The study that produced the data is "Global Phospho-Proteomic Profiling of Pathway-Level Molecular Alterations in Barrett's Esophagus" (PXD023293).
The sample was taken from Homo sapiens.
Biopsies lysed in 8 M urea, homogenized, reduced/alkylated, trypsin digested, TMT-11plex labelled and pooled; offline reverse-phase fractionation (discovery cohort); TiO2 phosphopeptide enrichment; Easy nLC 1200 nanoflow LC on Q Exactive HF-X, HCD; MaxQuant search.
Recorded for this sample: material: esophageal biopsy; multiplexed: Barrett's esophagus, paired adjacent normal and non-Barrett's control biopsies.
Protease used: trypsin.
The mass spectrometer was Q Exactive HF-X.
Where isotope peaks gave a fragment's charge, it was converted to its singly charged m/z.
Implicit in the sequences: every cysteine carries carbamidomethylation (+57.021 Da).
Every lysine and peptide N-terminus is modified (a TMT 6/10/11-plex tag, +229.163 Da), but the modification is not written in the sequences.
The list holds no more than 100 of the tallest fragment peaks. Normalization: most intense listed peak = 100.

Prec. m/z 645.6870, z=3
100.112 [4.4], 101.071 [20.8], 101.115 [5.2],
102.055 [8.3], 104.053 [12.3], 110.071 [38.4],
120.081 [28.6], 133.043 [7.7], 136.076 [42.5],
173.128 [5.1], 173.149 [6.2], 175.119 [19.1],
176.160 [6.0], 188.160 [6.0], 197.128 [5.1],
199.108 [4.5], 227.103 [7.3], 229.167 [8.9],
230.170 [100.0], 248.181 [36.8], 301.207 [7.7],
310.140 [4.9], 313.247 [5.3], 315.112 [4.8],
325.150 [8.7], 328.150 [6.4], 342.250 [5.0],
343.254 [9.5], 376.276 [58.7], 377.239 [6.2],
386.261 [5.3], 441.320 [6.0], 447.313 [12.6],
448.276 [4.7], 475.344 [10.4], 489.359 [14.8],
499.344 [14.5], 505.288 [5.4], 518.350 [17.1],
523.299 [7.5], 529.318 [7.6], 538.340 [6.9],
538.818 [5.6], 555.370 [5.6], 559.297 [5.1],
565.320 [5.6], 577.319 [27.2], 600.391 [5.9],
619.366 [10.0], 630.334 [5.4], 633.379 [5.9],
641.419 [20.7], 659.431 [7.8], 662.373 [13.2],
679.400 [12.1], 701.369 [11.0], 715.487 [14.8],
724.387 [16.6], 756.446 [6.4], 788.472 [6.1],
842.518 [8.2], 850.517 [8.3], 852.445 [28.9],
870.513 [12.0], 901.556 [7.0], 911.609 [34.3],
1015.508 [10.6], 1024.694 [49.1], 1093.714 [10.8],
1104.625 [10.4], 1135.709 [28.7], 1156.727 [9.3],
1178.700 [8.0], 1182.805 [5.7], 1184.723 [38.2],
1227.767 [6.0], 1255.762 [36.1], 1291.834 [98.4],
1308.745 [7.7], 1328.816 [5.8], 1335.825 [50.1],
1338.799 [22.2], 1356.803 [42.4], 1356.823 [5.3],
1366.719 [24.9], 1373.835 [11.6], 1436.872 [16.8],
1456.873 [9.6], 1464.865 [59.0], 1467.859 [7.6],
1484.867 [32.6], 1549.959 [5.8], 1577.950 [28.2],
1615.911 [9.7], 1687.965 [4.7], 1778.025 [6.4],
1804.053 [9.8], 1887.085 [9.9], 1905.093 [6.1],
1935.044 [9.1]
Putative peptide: FAEFQYLQPGPPRR
Estimated confidence: 0.90
Mods: only the fixed ones
Molecular formula: C88[13C]4H136N23[15N]O22
Mass error: +1.3 ppm
Matched intensity: 22%
Backbone bonds with an ion: 8 of 13
Protein: Cell cycle and apoptosis regulator protein 2 (CCAR2, Q8N163)
Residues: 405-418
Taxon: Homo sapiens
Residues the ladder does not order: L7-Q8, P9-R13
Fragment assignments: 175.119 (y1 +R), 679.400 (y6), 377.239 (b1 +F), 448.276 (b2 +A), 577.319 (b3 +E), 724.387 (b4 +F), 852.445 (b5 +Q), 1015.508 (b6 +Y), 565.320 (y5-NH3), 662.373 (y6-NH3), 1935.044 (parent), 101.071 (Q immonium), 102.055 (E immonium), 120.081 (F immonium), 136.076 (Y immonium), 230.170 (tag ion)